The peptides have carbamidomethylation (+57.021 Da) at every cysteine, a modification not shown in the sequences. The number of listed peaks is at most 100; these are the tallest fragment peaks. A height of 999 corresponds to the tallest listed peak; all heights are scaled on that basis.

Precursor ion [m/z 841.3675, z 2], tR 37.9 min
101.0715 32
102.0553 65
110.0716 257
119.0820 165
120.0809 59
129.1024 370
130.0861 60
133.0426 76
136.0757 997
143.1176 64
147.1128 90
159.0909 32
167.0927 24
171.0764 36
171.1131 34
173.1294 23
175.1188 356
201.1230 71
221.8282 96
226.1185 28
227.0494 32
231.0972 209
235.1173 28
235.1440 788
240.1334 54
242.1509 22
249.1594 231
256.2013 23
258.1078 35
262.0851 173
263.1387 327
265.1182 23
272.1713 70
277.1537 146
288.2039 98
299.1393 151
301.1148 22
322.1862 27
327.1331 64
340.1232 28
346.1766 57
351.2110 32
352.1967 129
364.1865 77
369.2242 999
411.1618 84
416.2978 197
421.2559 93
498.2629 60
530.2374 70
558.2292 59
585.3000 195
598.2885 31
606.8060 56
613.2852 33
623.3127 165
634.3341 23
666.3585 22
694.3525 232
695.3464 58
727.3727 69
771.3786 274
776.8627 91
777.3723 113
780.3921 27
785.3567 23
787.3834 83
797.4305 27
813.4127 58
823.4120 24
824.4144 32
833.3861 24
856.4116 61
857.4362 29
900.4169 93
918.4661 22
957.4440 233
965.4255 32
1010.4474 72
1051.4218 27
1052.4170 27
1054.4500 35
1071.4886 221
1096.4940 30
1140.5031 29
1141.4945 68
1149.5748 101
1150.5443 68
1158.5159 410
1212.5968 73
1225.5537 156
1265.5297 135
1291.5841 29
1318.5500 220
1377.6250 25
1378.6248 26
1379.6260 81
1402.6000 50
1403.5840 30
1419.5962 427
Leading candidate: YVTCSNGEWSEPPR
Est. probability: 99%
PTMs: only the fixed ones
Theoretical neutral mass: 1680.7202 Da
Error: +0.1 ppm
Explained intensity: 56%
Bond coverage: 12 of 13
Observed mass: 1680.720 Da
Marked peaks:
y1	175.12
y2	272.17
y3	369.22
y4	498.26
y5	585.30
y6	771.38
y7	900.42
y8	957.44
y9	1071.49
y10	1158.52
y11	1318.55
y12	1419.60
b2	263.14
b3	364.19
y3-H2O	351.21
y3-NH3	352.20
y9-NH3	1054.45
y10-H2O	1140.50
y10-NH3	1141.49
b3-H2O	346.18
a2	235.14
internal VT-CO	173.13
internal VT	201.12
internal TC	262.09
internal NGE	301.11
imm E	102.06
imm C(cam)	133.04
imm Y	136.08
imm W	159.09

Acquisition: The biological material was derived from Homo sapiens. The sample: material: liver tissue; method: LC-MS/MS, Q Exactive HF. Method used for fragmentation: HCD.